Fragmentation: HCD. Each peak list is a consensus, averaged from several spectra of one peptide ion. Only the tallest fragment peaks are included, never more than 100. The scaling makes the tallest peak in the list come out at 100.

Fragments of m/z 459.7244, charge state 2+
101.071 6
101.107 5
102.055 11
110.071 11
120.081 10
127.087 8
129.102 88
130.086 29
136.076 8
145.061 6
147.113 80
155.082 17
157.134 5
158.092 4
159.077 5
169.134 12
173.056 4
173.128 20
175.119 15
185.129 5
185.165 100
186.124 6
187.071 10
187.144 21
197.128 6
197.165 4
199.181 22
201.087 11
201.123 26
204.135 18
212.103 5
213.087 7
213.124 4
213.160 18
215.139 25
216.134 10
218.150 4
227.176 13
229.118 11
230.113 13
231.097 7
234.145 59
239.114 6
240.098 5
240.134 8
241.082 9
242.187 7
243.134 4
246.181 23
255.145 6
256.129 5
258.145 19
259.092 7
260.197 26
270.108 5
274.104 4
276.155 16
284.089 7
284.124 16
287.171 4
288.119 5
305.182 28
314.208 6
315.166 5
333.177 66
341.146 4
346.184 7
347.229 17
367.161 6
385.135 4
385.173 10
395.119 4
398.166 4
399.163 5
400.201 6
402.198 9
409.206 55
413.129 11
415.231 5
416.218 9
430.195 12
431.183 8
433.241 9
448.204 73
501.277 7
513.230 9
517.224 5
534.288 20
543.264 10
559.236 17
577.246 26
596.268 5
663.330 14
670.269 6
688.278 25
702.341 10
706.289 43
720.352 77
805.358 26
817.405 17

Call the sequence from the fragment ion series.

From precursor m/z 459.7244 and charge 2+, the neutral mass comes to 917.434 Da.

With water plus a proton (19.018) as the starting point, the y ladder from the C-terminus reads:
y1 147.113: +128.095 = K
y2 276.155: +129.042 = E
y3 333.177: +57.022 = G
y4 448.204: +115.027 = tentatively D
y5 577.246: +129.042 = E
y6 706.289: +129.043 = E
y7 805.358: +99.069 = V
Step from the last y ion to MH+: 113.08 = L/I

These singly charged ions give only part of the sequence: LVEE{115.027}GEK. L = Leu or Ile.

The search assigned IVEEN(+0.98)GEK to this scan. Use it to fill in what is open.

115.027: N(+0.98), 115.027 by calculation
Calculated mass 917.434 Da; observed 917.434 Da.

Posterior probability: 99%
Peaks accounted for: imm. K (101.107), imm. E (102.055), y1-H2O (129.102), y1-NH3 (130.086), y1 (147.113), a2 (185.165), b2 (213.160), y2-H2O (258.145), y2 (276.155), a3 (314.208), y3-H2O (315.166), y3 (333.177), y4-H2O (430.195), y4 (448.204), y5-H2O (559.236), y5 (577.246), y6-H2O (688.278), y6 (706.289), y7 (805.358)